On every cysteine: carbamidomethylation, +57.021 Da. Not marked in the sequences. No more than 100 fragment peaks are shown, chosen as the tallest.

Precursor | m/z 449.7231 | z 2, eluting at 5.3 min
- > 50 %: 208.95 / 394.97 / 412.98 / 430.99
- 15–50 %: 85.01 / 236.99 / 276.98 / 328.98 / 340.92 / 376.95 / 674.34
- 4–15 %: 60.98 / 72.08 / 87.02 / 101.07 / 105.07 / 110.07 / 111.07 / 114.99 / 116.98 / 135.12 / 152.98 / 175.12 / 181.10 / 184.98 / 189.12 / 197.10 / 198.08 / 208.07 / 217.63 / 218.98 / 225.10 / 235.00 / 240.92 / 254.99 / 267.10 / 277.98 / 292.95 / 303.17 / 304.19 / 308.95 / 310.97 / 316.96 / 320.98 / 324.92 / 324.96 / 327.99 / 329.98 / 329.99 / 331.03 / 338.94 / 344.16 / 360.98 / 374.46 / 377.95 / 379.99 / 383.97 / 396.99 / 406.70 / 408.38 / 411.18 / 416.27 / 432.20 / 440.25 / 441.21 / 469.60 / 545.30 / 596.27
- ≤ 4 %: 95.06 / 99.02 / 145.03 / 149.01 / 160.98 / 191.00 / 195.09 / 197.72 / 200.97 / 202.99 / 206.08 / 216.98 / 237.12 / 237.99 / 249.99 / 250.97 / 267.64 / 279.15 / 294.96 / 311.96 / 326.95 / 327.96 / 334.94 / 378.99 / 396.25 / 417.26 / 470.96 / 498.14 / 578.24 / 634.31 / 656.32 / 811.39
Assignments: 175.12 is y1 +R, 303.17 is y3 +GA, 545.30 is y5 +EL, 674.34 is y6 +E, 811.39 is y7 +H, 225.10 is b2 +SH, 596.27 is b5 +EEL, 656.32 is y6-H2O, 578.24 is b5-H2O, 197.10 is a2, 441.21 is prec-NH3^2, 110.07 is Imm-H
Proposed peptides:
1. SHEELGAR	good
PTMs: none | Theoretical neutral mass: 897.4304 Da | Precursor mass error: +1.3 ppm | Intensity explained: 8% | Source protein: Uncharacterized protein (L484_009331, W9R374) | Position in protein: 1263-1270

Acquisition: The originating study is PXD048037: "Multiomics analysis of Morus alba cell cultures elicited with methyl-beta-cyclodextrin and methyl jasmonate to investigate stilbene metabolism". Sample source (organism): Morus alba. Sample details: material: suspension culture cells; extract: total protein, phenol extraction, tryptic digest. Digestion enzyme: trypsin. MS instrument: 6550 iFunnel Q-TOF LC/MS | fragmentation: CID.